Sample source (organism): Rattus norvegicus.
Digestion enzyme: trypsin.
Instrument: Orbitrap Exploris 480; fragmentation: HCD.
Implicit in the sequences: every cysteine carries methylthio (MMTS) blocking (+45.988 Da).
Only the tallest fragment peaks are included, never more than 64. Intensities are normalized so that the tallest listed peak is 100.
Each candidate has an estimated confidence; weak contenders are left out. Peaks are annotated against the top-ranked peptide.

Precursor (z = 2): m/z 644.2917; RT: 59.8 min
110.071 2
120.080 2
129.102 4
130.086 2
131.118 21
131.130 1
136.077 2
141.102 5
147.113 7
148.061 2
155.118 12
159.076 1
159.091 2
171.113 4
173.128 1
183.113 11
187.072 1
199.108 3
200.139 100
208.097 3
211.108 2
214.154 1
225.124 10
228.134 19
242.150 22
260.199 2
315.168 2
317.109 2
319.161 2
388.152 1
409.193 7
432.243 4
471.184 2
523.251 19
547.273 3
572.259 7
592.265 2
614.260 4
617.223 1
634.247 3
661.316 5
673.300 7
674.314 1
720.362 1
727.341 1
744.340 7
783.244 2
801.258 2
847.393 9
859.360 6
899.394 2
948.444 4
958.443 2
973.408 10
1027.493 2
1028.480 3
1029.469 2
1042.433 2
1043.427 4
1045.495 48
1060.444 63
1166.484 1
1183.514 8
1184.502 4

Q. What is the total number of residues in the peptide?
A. Its length is 11 residues.

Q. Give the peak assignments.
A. 147.113 = y1 | 260.199 = y2 | 409.193 = y3 | 572.259 = y4 | 673.300 = y5 | 744.340 = y6 | 859.360 = y7 | 973.408 = y8 | 1060.444 = y9 | 228.134 = b2 | 315.168 = b3 | 129.102 = y1-H2O | 130.086 = y1-NH3 | 1042.433 = y9-H2O | 1043.427 = y9-NH3 | 211.108 = b2-NH3 | 200.139 = a2 | 159.076 = DA-CO internal | 187.072 = DA internal | 317.109 = SND internal | 136.077 = imm. Y

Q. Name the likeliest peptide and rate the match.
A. NISNDATYCIK, 99%

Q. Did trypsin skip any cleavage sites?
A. None.